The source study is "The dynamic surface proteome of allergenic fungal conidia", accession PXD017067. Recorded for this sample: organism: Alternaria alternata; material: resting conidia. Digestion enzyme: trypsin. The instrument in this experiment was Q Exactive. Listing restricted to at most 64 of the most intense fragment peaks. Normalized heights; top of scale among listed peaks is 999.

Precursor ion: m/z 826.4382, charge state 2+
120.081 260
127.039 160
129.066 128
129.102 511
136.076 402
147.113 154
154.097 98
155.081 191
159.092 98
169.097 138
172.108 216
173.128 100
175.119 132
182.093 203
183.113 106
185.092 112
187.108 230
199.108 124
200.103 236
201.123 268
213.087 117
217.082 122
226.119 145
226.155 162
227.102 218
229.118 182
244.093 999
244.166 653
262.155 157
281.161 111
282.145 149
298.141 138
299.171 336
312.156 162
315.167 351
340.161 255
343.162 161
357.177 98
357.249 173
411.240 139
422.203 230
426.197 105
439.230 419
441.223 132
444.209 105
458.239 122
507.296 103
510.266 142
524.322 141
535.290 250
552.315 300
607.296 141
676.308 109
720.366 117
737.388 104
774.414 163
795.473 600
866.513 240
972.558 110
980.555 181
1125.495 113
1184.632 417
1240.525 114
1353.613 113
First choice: AGDVTDLNAPAGNVLPK (prob. 0.99)
Mods: none
Molecular formula: C71H118N20O25
Theoretical neutral mass: 1650.8577 Da
Precursor error: +2.5 ppm
Source protein: Glycylpeptide N-tetradecanoyltransferase (AA0117_g12499, A0A177E3Y5)
Location: 73-89
Observed mass: 1650.862 Da
Fragment annotation: 129.066 b2; 129.102 y1-H2O; 147.113 y1; 226.119 PAG internal; 226.155 y2-H2O; 244.093 b3; 244.166 y2; 299.171 LNA internal; 315.167 a4; 340.161 PAGN internal; 343.162 b4; 357.249 y3; 426.197 b5-H2O; 439.230 PAGNV internal; 444.209 b5; 552.315 PAGNVL internal; 795.473 y8; 866.513 y9; 980.555 y10